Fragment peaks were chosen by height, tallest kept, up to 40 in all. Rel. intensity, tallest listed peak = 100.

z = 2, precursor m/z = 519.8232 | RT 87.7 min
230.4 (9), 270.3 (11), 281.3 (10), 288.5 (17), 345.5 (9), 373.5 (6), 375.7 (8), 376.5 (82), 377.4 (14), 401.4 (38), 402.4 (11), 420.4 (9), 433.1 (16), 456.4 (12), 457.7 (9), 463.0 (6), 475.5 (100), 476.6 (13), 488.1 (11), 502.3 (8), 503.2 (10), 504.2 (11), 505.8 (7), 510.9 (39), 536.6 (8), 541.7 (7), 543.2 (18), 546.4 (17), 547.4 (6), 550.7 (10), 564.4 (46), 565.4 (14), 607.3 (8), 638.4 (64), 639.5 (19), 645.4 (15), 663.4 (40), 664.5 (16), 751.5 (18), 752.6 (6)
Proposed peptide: SSILYVK(+229.16)
Chance of being right: 0.99
Modified residues: a TMT 6/10/11-plex tag on K7
Formula: C46[13C]4H84N9[15N]O13
Error: -0.5 ppm
Bonds covered: 5 of 6
From protein: Uncharacterized protein (Itgav, Q3U4C8)
Protein's organism: Mus musculus
Neutral mass: 1037.632 Da
Residues whose order the peaks leave open: none
Labelled peaks: 475.5 y2 +VK(+229.16) | 638.4 y3 +Y | 751.5 y4 +L | 433.1 y5^2+ +I | 401.4 b4 | 564.4 b5 +Y | 663.4 b6 +V | 270.3 b3-H2O | 546.4 b5-H2O | 645.4 b6-H2O | 373.5 a4 | 376.5 y1 or y4^2+ | 510.9 p-H2O^2+ | 402.4 b4 isotope | 476.6 y2 isotope | 547.4 b5-H2O isotope | 565.4 b5 isotope | 639.5 y3 isotope | 664.5 b6 isotope | 752.6 y4 isotope

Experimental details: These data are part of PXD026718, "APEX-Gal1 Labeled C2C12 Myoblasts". Sampled organism(s): Mus musculus. The sample: strain: C2C12; material: myoblast cells; treatment: APEX-galectin-1 proximity labeling; extract: streptavidin enrichment of biotinylated proteins. Enzymatic digestion was performed using trypsin. Fragmentation by CID; spectra measured on Orbitrap Fusion. Low-resolution MS/MS; allow 0.5 m/z on fragment masses.